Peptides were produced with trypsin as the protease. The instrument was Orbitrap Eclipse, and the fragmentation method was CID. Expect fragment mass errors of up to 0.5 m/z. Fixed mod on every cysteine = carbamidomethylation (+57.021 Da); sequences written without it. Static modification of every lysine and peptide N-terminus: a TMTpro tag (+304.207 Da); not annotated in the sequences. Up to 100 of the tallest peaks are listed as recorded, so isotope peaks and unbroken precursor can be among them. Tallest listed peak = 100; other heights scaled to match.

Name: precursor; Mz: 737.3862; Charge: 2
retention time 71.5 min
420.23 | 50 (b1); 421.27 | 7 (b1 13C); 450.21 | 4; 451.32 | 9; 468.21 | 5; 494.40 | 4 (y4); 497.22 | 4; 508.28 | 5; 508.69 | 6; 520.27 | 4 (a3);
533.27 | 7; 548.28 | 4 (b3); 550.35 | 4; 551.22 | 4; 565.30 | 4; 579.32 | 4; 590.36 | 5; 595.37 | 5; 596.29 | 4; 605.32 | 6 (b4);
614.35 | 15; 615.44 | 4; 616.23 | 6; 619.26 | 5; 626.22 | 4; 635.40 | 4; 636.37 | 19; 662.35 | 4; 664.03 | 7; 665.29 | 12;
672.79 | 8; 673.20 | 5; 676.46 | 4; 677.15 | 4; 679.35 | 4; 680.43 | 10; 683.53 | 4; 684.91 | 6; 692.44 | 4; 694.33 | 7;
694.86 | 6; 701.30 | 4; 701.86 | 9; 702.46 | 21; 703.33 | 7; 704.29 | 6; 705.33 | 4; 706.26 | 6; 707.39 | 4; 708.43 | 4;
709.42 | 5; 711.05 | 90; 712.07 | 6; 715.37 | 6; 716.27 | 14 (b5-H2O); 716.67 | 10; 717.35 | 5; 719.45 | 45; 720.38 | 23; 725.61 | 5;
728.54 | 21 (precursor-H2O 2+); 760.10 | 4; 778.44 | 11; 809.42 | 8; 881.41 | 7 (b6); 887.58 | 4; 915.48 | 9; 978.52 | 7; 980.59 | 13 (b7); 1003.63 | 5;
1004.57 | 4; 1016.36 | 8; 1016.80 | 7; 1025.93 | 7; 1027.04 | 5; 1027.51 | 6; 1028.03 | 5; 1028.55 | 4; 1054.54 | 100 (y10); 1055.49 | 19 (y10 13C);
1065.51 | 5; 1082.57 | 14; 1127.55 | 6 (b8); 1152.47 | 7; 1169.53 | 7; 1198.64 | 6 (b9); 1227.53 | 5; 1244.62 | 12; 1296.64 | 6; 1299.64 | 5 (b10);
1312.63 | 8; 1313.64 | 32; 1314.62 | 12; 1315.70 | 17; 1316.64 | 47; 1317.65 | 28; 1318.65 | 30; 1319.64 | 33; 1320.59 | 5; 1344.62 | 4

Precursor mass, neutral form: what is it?
Subtract 1.00728 from the m/z and multiply the result by 2: 1472.758 Da.

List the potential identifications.
#1 DGAGEFVFATR - 99%